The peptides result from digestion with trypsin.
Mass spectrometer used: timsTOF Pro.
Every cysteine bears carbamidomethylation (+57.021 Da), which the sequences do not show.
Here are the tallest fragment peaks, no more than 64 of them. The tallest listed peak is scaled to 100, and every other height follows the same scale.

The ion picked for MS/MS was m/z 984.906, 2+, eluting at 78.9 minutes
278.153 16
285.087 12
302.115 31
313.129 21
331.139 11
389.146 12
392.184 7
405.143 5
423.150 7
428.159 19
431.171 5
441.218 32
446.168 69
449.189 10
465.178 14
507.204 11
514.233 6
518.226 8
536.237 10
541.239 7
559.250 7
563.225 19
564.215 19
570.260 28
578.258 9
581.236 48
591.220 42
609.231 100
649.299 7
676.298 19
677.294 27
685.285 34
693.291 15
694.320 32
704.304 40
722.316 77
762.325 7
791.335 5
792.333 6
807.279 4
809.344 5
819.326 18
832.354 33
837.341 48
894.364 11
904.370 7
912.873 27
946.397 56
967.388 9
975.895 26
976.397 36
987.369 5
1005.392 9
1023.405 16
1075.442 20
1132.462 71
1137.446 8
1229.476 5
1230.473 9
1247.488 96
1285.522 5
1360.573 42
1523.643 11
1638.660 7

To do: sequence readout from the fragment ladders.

The uncharged mass of the precursor at m/z 984.906 (2+) is 1967.797 Da.

The y series is read from the C-terminus and starts from water plus a proton (19.018):
y2 278.153: +259.135 = a gap consistent with K + M
y3 441.218: +163.065 = Y
y4 570.260: +129.042 = E
y5 685.285: +115.025 = D
y6 832.354: +147.069 = F
y7 946.397: +114.043 = N
y8 1075.442: +129.045 = E
y9 1132.462: +57.020 = G
y10 1247.488: +115.026 = D
y11 1360.573: +113.085 = L/I
y12 1523.643: +163.070 = Y
y13 1638.660: +115.017 = D
What is left from the last y ion to MH+: 330.14 = an unread stretch

Series: b; read from: N-terminus; start: a proton (1.007):
b 331.139: +330.132 = an unread stretch
b 446.168: +115.029 = D
b 609.231: +163.063 = Y
b 722.316: +113.085 = L/I
b 837.341: +115.025 = D
b 894.364: +57.023 = G
b 1023.405: +129.041 = E
b 1137.446: +114.041 = N

That gives {330.132}DYLDGENFDEY{259.135}; these steps do not settle the rest. L is written for L/I.

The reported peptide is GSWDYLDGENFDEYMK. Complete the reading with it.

330.132: GSW, 330.133 by calculation
259.135: MK, 259.135 by calculation
Calculated mass 1967.788 Da; observed 1967.797 Da.

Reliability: 99%
Peak identities:
278.15  y_2
302.12  int(WD)
313.13  b_3-H2O
331.14  b_3
389.15  int(SWD)
392.18  int(DYL)
428.16  b_4-H2O
441.22  y_3
446.17  b_4
465.18  int(WDY)
570.26  y_4
578.26  int(WDYL)
581.24  a_5
591.22  b_5-H2O
609.23  b_5
685.29  y_5
694.32  a_6
704.30  b_6-H2O
722.32  b_6
762.33  y_12^2+
809.34  a_7
819.33  b_7-H2O
832.35  y_6
837.34  b_7
894.36  b_8
904.37  y_14-NH3^2+
912.87  y_14^2+
946.40  y_7
975.90  precursor-H2O^2+
976.40  precursor-NH3^2+
1005.39  b_9-H2O
1023.41  b_9
1075.44  y_8
1132.46  y_9
1137.45  b_10
1229.48  y_10-H2O
1230.47  y_10-NH3
1247.49  y_10
1360.57  y_11
1523.64  y_12
1638.66  y_13